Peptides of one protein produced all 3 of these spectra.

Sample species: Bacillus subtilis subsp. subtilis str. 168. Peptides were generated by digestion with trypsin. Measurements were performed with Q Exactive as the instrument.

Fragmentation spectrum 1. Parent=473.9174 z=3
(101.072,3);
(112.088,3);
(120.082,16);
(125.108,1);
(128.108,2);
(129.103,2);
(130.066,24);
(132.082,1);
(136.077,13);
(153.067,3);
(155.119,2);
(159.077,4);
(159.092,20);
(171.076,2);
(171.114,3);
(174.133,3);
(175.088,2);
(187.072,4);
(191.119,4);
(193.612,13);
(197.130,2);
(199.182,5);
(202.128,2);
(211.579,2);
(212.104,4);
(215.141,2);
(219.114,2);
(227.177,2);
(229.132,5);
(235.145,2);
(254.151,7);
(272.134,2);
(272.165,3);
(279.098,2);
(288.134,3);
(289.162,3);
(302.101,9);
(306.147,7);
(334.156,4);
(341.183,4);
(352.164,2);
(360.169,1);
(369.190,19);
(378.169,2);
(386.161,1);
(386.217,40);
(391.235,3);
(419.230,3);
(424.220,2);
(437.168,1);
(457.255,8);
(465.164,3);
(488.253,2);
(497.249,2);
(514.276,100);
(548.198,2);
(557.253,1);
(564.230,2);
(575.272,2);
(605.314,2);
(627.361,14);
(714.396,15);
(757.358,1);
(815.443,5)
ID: LSAFWTSLGAPNR (confidence 99%)
Assignments: 112.088 -> imm(R-NH3), 120.082 -> imm(F), 159.077 -> int(SA), 159.092 -> imm(W), 171.114 -> int(LG), 191.119 -> int(AF-CO), 193.612 -> y3++, 212.104 -> int(PN), 219.114 -> int(AF), 229.132 -> y4++, 254.151 -> b3-H2O, 272.134 -> y2-NH3, 272.165 -> b3, 288.134 -> int(WT), 289.162 -> y2, 306.147 -> int(SAF), 334.156 -> int(FW), 369.190 -> y3-NH3, 386.217 -> y3, 391.235 -> a4, 419.230 -> b4, 457.255 -> y4, 488.253 -> int(WTSL), 497.249 -> y5-NH3, 514.276 -> y5, 605.314 -> b5, 627.361 -> y6, 714.396 -> y7, 815.443 -> y8

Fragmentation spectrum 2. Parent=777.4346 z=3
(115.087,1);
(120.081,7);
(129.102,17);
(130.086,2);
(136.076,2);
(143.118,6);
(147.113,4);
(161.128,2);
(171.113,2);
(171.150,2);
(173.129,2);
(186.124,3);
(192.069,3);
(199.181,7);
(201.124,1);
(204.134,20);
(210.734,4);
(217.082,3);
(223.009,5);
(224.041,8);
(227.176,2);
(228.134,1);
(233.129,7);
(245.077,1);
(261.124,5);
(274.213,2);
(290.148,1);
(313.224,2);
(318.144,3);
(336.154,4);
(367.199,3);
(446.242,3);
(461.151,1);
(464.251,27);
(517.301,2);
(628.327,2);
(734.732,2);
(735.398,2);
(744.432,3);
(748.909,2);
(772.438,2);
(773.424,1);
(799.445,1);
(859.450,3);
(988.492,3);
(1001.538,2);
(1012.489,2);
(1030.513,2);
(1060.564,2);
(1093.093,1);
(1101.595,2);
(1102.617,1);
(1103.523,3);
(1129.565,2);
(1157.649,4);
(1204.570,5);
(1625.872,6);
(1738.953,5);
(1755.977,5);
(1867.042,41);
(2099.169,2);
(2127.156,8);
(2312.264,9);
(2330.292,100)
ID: LIFGRGEVERLPEELKPYGK (confidence 99%)
Assignments: 120.081 -> imm(F), 129.102 -> y1-H2O, 130.086 -> y1-NH3, 136.076 -> imm(Y), 147.113 -> y1, 186.124 -> y2-H2O, 199.181 -> a2, 204.134 -> y2, 227.176 -> b2, 318.144 -> int(PYG), 367.199 -> y3, 446.242 -> y4-H2O, 464.251 -> y4, 748.909 -> b13++, 773.424 -> b7, 1001.538 -> b9, 1060.564 -> y9, 1157.649 -> b10, 1625.872 -> b14, 1738.953 -> b15, 1867.042 -> b16, 2099.169 -> a18, 2127.156 -> b18, 2330.292 -> precursor

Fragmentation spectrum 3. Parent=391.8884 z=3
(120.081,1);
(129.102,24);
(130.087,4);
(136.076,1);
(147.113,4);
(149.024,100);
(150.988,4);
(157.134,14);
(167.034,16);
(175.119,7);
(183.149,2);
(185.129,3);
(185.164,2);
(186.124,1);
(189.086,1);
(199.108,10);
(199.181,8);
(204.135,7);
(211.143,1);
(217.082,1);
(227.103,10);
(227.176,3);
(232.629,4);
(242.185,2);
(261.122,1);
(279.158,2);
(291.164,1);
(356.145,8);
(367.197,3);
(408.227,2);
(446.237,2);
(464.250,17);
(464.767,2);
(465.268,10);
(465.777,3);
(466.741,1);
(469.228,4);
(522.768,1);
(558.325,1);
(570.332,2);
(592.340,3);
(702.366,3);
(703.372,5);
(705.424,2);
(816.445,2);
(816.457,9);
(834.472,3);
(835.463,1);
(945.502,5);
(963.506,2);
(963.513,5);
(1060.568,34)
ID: LPEELKPYGK (confidence 99%)
Assignments: 129.102 -> y1-H2O, 130.087 -> y1-NH3, 136.076 -> imm(Y), 147.113 -> y1, 183.149 -> a2, 186.124 -> y2-H2O, 204.135 -> y2, 211.143 -> b2, 232.629 -> y4++, 356.145 -> int(PEE), 367.197 -> y3, 446.237 -> y4-H2O, 464.250 -> y4, 469.228 -> b4, 592.340 -> y5, 705.424 -> y6, 816.457 -> y7-H2O, 834.472 -> y7, 945.502 -> y8-H2O, 963.513 -> y8, 1060.568 -> y9

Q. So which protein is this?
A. Probable NADH-dependent butanol dehydrogenase 1 (yugJ, O05239).

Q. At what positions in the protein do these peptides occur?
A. LIFGRGEVERLPEELKPYGK (12-31), LPEELKPYGK (22-31), LSAFWTSLGAPNR (332-344).

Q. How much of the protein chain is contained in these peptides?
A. The covered part amounts to 33 of 387 residues (9%).